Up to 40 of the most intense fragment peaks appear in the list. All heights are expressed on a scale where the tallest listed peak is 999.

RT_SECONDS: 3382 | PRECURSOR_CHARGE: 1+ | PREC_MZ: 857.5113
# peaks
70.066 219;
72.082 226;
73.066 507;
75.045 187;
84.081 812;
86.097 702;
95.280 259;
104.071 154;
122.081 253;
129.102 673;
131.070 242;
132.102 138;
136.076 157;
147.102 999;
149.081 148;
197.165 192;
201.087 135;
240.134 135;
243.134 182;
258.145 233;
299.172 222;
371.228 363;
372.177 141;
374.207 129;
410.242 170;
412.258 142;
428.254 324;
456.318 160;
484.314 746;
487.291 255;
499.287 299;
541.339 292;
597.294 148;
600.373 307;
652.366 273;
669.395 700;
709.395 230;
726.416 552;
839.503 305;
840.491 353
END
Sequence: KELLGQGL - toss-up / KELLGQGI - toss-up
Leucine and isoleucine cannot be told apart here.
Neutral mass: 856.504 Da
Fragment assignments for the leading candidate: 84.08 imm(K-NH3), 86.10 imm(L/I), 132.10 y1, 243.13 int(EL), 258.15 b2, 299.17 y3-H2O, 371.23 b3, 374.21 y4, 412.26 int(LLGQ), 456.32 a4, 484.31 b4, 487.29 y5, 541.34 b5, 600.37 y6, 652.37 b6-NH3, 669.40 b6, 709.40 b7-NH3, 726.42 b7, 839.50 prec-H2O, 840.49 prec-NH3

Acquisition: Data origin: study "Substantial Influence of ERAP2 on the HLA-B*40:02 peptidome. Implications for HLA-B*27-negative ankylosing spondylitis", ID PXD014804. Sample species: Homo sapiens. Conditions of this sample: strain: HMy2.C1R transfected with HLA-B*40:02; material: B lymphoblastoid cells; extract: HLA class I-bound peptides (W6/32 immunoaffinity, acid elution). The samples were not digested with a protease. Instrument and fragmentation method: Q Exactive, HCD.